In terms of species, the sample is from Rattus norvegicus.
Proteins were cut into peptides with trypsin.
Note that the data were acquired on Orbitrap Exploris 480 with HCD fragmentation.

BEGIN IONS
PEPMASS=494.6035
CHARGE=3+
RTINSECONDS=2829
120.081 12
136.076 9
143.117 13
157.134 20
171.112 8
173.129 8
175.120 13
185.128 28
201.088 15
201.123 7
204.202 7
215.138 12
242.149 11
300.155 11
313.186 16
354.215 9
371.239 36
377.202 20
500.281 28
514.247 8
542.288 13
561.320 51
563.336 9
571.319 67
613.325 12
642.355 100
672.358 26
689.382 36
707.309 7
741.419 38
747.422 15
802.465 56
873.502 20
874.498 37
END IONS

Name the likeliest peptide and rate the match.
VAELEAQVAAEPVR
Match probability: 99%

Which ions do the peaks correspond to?
a2 = 143.117, b2 = 171.112, y1 = 175.120, internal AE = 201.088, internal VAA = 242.149, b3 = 300.155, y3-NH3 = 354.215, y3 = 371.239, y4 = 500.281, y5 = 571.319, y6 = 642.355, y7 = 741.419

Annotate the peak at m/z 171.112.
The peak at m/z 171.112 is b2: the first 2 residues (VA), charge 1+.

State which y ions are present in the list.
y1, y3, y4, y5, y6 and y7.

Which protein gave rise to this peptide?
Homer protein homolog 3 (Homer3, Q9Z2X5), residues 230 to 243.

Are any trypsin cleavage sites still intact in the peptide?
No missed cleavages.